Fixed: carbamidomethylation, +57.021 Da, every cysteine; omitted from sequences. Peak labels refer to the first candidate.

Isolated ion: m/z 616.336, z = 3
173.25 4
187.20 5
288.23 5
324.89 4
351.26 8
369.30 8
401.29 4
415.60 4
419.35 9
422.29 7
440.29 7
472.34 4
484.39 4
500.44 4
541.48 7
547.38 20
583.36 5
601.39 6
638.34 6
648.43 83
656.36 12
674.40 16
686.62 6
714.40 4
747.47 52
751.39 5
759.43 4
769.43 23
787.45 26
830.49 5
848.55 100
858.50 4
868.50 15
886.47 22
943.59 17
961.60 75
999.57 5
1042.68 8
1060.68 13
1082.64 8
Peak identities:
- 848.55: y7
- 648.43: y5
- 961.60: y8
- 747.47: y6
- 787.45: b8
- 769.43: b8-H2O
- 886.47: b9
- 547.38: y4
- 943.59: y8-H2O
- 674.40: b7
- 868.50: b9-H2O
- 1060.68: y9
- 656.36: b7-H2O
- 419.35: y3
- 1082.64: b11-H2O
- 369.30: b4-H2O
- 1042.68: y9-H2O
- 440.29: b5-H2O
- 686.62: y12-H2O++
- 830.49: y7-H2O
- 999.57: b10
- 187.20: b2
- 288.23: y2
- 500.44: b10++
- 472.34: y8-H2O++
- 401.29: y3-H2O
- 324.89: y5++
Assignment: EGVTATDLVLTVTQMLR, probability 0.99
Modified residues: none; Calculated mass: 1845.9870 Da; Intensity explained: 89%; Bonds covered: 10 of 16; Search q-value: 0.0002; Order taken from the database: E1-G2, V3-D7, L16-R17

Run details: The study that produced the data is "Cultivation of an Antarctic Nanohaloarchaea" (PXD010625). Recorded for this sample: run type: fraction series; organism: Candidatus Nanohaloarchaeum antarcticus with Halorubrum lacusprofundi (enrichment co-culture); material: cells (whole cell protein extract); extract: SDS-PAGE gel slice, in-gel trypsin digest; fraction: gel slice 95-175 kDa. Proteolytic enzyme: trypsin. Instrument of acquisition: Orbitrap Fusion Lumos. Expect fragment mass errors of up to 0.5 m/z.